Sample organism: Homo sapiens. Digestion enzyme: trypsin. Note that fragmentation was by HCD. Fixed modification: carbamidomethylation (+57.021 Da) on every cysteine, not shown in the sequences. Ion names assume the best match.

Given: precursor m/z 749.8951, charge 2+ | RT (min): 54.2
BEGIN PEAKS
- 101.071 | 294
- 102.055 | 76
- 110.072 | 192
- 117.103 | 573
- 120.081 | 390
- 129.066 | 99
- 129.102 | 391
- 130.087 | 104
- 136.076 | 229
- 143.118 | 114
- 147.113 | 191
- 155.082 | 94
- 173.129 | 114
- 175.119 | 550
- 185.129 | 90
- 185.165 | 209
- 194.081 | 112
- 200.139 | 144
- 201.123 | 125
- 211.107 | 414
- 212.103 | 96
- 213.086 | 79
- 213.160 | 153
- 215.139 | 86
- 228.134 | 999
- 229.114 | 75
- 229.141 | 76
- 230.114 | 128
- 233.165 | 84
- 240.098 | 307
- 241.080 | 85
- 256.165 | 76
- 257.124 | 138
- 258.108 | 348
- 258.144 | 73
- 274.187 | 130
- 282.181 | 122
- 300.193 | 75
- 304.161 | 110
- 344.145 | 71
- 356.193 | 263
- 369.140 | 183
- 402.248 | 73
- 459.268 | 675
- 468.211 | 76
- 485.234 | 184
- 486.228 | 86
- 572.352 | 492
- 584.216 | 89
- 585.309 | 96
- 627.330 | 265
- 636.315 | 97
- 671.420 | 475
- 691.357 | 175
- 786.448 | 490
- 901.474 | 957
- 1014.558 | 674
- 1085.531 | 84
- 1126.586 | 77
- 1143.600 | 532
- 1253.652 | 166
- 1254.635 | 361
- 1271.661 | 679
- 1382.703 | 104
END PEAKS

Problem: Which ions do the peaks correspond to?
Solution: 175.12: y1 +R, 274.19: y2 +V, 402.25: y3 +Q, 459.27: y4 +G, 572.35: y5 +I, 671.42: y6 +V, 786.45: y7 +D, 901.47: y8 +D, 1014.56: y9 +I, 1143.60: y10 +E, 1271.66: y11 +Q, 228.13: b2 +VQ, 356.19: b3 +Q, 485.23: b4 +E, 1253.65: y11-H2O, 1254.64: y11-NH3, 627.33: y11-H2O 2+, 1382.70: y12-NH3, 691.36: y12-H2O 2+, 211.11: b2-NH3, 468.21: b4-NH3, 200.14: a2, 185.17: internal VI-CO, 213.16: internal VI, 230.11: internal QE-CO, 240.10: internal QE-H2O, 257.12: internal QQ, 258.11: internal QE, 344.15: internal IDD, 101.07: imm(Q), 102.06: imm(E)

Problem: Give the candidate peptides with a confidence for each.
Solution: VQQEIDDVIGQVR
Estimated confidence: 99%

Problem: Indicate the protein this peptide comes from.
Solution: Cytochrome P450 2D6 (CYP2D6, P10635), residues 331 to 343 (other genes whose proteins hold it: 1).

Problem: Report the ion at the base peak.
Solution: m/z 228.134 corresponds to b2, i.e. the first 2 residues (VQ), charge 1+.

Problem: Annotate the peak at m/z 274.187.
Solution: m/z 274.187 represents y2, namely the last 2 residues (VR), charge 1+.

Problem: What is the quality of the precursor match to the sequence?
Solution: The calculated value is m/z 749.8966, and the resulting error is -2.0 ppm.